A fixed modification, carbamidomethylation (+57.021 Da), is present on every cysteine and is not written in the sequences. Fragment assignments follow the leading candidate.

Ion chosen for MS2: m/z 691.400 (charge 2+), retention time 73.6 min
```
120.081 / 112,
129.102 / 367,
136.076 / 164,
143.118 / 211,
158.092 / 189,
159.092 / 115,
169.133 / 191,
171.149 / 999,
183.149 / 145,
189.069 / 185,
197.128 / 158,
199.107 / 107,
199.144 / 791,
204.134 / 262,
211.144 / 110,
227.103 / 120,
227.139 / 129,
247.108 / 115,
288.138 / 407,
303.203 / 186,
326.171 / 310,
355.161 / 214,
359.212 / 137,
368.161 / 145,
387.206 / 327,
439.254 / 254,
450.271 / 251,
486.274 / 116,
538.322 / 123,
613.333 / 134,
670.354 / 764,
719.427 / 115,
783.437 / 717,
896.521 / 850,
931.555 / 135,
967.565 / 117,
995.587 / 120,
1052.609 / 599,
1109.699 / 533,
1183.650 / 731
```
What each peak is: y2 +GK = 204.134; y3 +V = 303.203; y4 +F = 450.271; y5 +Y = 613.333; y6 +G = 670.354; y7 +L = 783.437; y8 +I = 896.521; y9 +V = 995.587; y10 +G = 1052.609; y11 +M = 1183.650; b2 +VV = 199.144; b4 +MG = 387.206; b5 +V = 486.274; y1-H2O = 129.102; a2 = 171.149; a4 = 359.212; MG internal = 189.069; VMG internal = 288.138; GYF internal = 368.161; F immonium = 120.081; Y immonium = 136.076
First choice: VVMGVILGYFVGK (confidence 0.99)
Modifications: none; Calculated mass: 1380.7839 Da; Share of listed intensity explained: 71%; Bond coverage: 10 of 12; Taxon: Drosophila melanogaster; Precursor neutral mass: 1380.785 Da

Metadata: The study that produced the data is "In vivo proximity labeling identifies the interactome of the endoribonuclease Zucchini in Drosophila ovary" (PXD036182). Origin (species): Drosophila melanogaster. The sample: material: ovary; extract: streptavidin-enriched biotinylated peptides. Proteins were digested with trypsin. The peptide ions were fragmented by HCD; the mass spectrometer was Orbitrap Eclipse.